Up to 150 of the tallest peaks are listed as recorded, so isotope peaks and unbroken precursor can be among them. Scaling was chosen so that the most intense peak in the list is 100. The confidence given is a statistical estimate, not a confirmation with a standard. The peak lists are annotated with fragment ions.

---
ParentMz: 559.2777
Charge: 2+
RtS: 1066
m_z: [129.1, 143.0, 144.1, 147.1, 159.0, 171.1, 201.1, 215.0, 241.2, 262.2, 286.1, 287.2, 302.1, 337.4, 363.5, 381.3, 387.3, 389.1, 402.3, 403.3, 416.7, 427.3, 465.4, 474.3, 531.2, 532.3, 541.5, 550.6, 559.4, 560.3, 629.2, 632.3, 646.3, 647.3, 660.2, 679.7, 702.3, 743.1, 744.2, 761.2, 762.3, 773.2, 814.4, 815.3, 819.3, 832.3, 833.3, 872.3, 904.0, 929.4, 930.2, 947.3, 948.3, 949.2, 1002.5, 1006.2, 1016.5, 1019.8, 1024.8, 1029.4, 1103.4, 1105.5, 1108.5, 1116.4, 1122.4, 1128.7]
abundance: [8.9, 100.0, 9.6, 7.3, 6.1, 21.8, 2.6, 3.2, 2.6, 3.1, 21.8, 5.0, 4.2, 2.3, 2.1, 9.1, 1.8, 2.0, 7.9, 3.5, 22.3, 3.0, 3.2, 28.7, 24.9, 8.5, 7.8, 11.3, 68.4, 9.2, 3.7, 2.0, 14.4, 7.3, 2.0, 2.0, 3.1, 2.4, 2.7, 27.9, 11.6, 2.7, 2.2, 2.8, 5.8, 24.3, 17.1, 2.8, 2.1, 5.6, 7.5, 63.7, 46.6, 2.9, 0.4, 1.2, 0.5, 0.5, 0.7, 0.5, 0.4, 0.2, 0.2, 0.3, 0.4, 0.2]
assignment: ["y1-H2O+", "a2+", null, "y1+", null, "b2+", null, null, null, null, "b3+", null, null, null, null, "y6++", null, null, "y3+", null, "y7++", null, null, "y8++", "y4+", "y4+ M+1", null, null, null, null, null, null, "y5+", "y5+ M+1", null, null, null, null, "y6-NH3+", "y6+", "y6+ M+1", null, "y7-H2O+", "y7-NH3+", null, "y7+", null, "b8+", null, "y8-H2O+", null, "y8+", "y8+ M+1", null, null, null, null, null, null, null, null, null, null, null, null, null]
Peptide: GIDADDERVK 99%
Monoisotopic mass: 1116.5411 Da
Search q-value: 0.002
Neutral mass: 1116.541 Da
Cleavage: one end was not made by the enzyme

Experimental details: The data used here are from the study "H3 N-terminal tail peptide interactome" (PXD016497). Derived from Xenopus laevis. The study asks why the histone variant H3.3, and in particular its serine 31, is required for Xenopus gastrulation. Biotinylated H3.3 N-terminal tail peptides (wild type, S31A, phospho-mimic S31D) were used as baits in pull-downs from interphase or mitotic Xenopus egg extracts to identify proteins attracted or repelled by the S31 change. The sample: material: egg extract; extract: biotinylated H3.3 N-terminal tail peptide pull-down, streptavidin beads. Enzymatic digestion was performed using trypsin. Instrument and fragmentation method: Orbitrap Fusion, HCD. Fragment tolerance: 0.5 m/z.